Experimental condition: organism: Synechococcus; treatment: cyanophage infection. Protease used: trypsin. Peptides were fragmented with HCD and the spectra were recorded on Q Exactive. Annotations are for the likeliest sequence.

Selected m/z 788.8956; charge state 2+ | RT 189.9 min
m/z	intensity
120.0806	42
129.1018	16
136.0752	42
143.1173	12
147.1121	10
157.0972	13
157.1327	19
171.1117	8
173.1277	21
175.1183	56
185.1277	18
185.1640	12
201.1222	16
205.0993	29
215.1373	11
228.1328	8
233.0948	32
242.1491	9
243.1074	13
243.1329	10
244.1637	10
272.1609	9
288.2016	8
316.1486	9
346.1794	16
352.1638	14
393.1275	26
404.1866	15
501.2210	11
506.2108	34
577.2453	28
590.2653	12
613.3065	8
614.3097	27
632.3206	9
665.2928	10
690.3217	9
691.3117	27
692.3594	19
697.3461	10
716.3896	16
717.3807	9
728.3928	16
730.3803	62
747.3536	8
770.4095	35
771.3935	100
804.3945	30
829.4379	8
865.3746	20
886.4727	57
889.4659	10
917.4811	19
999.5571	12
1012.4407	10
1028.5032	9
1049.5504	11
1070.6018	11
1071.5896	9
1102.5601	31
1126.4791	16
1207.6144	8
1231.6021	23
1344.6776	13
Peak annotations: 175.12 (y1 +R), 404.19 (y4 +GGD), 590.27 (y5 +W), 691.31 (y6 +T), 804.39 (y7 +L), 917.48 (y8 +I), 1102.56 (y10 +GQ), 1231.60 (y11 +E), 1344.68 (y12 +L), 233.09 (b2 +TM), 346.18 (b3 +L), 886.47 (b8), 1028.50 (y9-NH3), 205.10 (a2)
Rank 1: TMLEGQILTWGGDR
How sure: 0.99
Other candidates: none in contention
PTMs: none
Theoretical neutral mass: 1575.7715 Da
Residues whose order the peaks leave open: T1-M2, G5-Q6, G11-D13